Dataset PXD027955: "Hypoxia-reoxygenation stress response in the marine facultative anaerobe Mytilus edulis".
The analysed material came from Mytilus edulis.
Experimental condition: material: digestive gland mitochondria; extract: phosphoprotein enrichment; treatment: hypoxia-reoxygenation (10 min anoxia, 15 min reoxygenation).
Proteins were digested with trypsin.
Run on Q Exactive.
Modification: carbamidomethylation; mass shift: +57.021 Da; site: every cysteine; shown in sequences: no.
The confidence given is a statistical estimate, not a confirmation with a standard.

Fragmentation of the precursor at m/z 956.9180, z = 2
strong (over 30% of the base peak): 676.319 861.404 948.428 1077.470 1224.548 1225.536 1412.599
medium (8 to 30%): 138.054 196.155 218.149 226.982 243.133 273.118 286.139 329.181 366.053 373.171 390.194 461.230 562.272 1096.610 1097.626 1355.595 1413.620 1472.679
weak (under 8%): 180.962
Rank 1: LGDSQGMFESGQNTNEAK
Estimated confidence: almost certain, 99%
Modifications: none
Molecular formula: C77H121N23O32S
Calculated monoisotopic mass: 1911.8269 Da
Precursor mass error: -2.8 ppm
Protein's organism: Mytilus edulis
Residues the ladder does not order: L1-D3, G11-Q12, N15-E16, A17-K18
Annotated peaks:
m/z 218.149: y2
m/z 273.118: internal SQG
m/z 286.139: b3
m/z 329.181: y3-18
m/z 373.171: b4
m/z 461.230: y4
m/z 562.272: y5
m/z 676.319: y6
m/z 861.404: y8
m/z 948.428: y9
m/z 1077.470: y10
m/z 1224.548: y11
m/z 1355.595: y12
m/z 1412.599: y13